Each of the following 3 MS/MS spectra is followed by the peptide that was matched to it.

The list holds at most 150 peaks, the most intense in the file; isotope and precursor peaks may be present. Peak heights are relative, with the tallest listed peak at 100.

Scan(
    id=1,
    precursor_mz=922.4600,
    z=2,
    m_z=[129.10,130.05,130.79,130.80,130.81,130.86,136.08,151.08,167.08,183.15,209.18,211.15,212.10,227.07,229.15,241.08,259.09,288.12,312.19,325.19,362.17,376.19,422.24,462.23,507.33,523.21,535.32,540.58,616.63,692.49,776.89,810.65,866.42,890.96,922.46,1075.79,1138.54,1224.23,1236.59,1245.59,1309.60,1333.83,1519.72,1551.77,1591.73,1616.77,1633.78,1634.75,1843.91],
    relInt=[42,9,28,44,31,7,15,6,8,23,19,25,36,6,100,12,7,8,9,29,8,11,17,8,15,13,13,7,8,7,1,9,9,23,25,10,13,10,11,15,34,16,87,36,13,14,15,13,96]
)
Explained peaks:
y2	229.15
y3	376.19
y12	1309.60
y14	1519.72
y15	1633.78
b2	211.15
b3	325.19
b4	422.24
b5	535.32
b11	1138.54
y3-CH4SO	312.19
y12-CH4SO	1245.59
b15-CH4SO	1551.77
a2	183.15
a5	507.33
parent^2	922.46
parent	1843.91
y15 iso1	1634.75
First choice: IPNPIGSENSEKTTM(ox)PL - 0.90
Protein: Alpha-S1-casein (CSN1S1, P02662)
Organism: Bos taurus

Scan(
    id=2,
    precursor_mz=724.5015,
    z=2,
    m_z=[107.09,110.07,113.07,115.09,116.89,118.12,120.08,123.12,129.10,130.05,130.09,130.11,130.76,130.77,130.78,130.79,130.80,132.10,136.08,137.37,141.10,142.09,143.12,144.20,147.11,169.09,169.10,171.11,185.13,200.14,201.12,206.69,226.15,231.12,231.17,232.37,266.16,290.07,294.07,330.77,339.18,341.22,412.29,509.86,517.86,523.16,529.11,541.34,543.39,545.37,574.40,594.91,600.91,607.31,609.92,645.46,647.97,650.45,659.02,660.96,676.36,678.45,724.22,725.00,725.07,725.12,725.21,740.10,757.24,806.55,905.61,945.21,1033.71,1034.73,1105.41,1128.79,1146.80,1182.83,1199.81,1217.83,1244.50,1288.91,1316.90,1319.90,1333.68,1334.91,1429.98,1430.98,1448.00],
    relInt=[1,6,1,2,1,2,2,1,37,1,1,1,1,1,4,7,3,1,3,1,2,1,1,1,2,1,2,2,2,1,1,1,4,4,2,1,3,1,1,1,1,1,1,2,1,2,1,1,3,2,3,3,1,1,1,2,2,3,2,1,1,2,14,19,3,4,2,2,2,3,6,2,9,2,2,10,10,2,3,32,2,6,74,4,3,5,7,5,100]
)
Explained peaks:
y1	132.10
y2	231.17
y5	543.39
y10	1182.83
y11	1319.90
b2	266.16
b5	678.45
b6	806.55
b7	905.61
b8	1033.71
b9	1146.80
b10	1217.83
b11	1316.90
b9-H2O	1128.79
b10-H2O	1199.81
b10-NH3^2	600.91
b11-NH3^2	650.45
a11	1288.91
parent	1448.00
int(AV-CO)	143.12
int(AV)	171.11
int(LA)	185.13
int(VKLA)	412.29
immonium H	110.07
b8 iso1	1034.73
First choice: KHKRKKVKLAVL - 0.99
Protein: Ubiquitin-ribosomal protein eS31 fusion protein (RPS27A, P62979)
Organism: Homo sapiens

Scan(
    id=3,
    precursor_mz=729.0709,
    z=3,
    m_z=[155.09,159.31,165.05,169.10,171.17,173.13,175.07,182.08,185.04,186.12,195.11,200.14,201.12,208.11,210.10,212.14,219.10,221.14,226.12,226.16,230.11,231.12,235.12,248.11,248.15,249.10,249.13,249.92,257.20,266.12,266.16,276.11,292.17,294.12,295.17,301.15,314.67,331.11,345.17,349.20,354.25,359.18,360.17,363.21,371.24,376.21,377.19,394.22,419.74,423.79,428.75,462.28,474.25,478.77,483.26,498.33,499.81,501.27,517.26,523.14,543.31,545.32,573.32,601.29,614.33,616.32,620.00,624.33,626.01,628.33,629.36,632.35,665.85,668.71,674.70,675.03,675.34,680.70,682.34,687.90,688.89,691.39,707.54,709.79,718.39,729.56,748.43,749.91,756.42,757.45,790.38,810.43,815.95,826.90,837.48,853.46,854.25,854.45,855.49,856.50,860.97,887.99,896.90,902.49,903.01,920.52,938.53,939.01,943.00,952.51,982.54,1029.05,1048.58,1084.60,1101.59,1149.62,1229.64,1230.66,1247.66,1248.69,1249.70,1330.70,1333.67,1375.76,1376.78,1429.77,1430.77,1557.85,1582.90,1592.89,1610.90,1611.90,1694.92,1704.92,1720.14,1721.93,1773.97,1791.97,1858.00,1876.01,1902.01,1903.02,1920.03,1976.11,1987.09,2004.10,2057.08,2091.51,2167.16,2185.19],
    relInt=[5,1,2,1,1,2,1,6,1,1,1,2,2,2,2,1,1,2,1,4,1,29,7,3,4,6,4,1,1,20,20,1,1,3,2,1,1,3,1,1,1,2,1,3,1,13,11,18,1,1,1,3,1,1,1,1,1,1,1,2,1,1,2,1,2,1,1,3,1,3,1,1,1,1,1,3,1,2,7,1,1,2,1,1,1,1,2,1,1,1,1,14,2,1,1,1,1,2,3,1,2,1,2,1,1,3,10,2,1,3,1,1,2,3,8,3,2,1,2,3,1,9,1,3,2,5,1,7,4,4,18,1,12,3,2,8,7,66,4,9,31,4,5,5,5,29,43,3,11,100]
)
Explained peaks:
y1	182.08
y2	295.17
y6	682.34
y7	810.43
y8	938.53
y9	1101.59
y10	1229.64
y11	1330.70
y11^2	665.85
y12	1429.77
y13	1557.85
y14	1694.92
y15	1791.97
y16	1920.03
y17	2057.08
y17^2	1029.05
b2	266.16
b3	394.22
b5	628.33
b5^2	314.67
b6	756.42
b7	855.49
b8^2	478.77
b9	1084.60
b10	1247.66
b10^2	624.33
b11	1375.76
b15^2	902.49
b17	2004.10
y8-H2O	920.52
y15-H2O	1773.97
y16-H2O	1902.01
b2-H2O	248.15
b2-NH3	249.13
b3-H2O	376.21
b3-NH3	377.19
b4-NH3	474.25
b7-H2O	837.48
b17-NH3	1987.09
a17	1976.11
parent	2185.19
int(VT-CO)	173.13
int(KG)	186.12
int(VT)	201.12
int(QP)	226.12
int(TQ)	230.11
int(PH)	235.12
int(KK)	257.20
int(HQ)	266.12
int(YK)	292.17
int(GKD)	301.15
int(PHK)	363.21
int(PHKV)	462.28
int(PHKVTQ)	691.39
b7 iso1	856.50
y10 iso1	1230.66
b11 iso1	1376.78
y12 iso1	1430.77
y16-H2O iso1	1903.02
First choice: KHQPHKVTQYKKGKDSLY - 0.99

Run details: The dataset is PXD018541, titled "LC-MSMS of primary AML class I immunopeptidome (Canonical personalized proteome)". The material is from Homo sapiens. About 98 million thawed leukemic blasts were snap-frozen. MHC class I peptides were immunopurified and analysed by label-free LC-MS/MS on a Q Exactive HF, mostly in two technical replicates per sample. Sample details: material: leukemic blasts; clinical group: acute myeloid leukemia; extract: MHC class I peptides. The peptides were analyzed without enzymatic digestion. Note that the instrument was Q Exactive HF.